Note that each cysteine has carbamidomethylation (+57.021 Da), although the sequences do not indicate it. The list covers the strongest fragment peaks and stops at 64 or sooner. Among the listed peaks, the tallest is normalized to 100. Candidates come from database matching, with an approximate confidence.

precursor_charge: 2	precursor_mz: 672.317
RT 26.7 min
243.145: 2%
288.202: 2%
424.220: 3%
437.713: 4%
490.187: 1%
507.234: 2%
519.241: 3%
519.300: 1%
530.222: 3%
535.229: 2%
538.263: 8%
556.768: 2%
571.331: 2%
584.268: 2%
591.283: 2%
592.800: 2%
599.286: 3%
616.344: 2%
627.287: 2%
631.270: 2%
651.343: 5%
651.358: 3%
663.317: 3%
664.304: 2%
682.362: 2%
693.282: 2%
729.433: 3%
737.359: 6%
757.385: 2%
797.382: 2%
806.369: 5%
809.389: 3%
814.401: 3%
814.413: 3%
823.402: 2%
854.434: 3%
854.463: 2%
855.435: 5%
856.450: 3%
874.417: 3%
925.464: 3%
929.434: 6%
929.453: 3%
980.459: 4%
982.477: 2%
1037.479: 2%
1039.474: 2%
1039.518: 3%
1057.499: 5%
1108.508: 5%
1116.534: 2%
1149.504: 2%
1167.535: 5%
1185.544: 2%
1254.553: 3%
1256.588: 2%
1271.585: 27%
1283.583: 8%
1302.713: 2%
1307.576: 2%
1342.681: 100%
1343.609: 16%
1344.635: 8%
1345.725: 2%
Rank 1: ASQQDYINKYGG
Certainty: high, 99%
Elemental formula: C58H86N16O21
Theoretical neutral mass: 1342.6153 Da
Explained intensity: 19%
Marked peaks: 424.220: y4, 530.222: b5, 538.263: y5, 584.268: y10-H2O^2, 651.343: y6, 663.317: parent-H2O^2, 693.282: b6, 797.382: y7-NH3, 806.369: b7, 814.413: y7, 929.434: y8, 1039.474: y9-H2O, 1057.499: y9, 1167.535: y10-H2O, 1185.544: y10, 1254.553: y11-H2O

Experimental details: The sample was prepared from Chryseobacterium nematophagum. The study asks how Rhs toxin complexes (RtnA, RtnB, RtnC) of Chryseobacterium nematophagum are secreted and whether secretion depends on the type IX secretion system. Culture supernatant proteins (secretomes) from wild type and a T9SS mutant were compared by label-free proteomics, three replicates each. The sample: material: culture supernatant (secreted proteins); genotype: wild type; time: overnight culture; extract: TCA precipitation. Enzyme used for proteolysis: trypsin. MS instrument: timsTOF HT.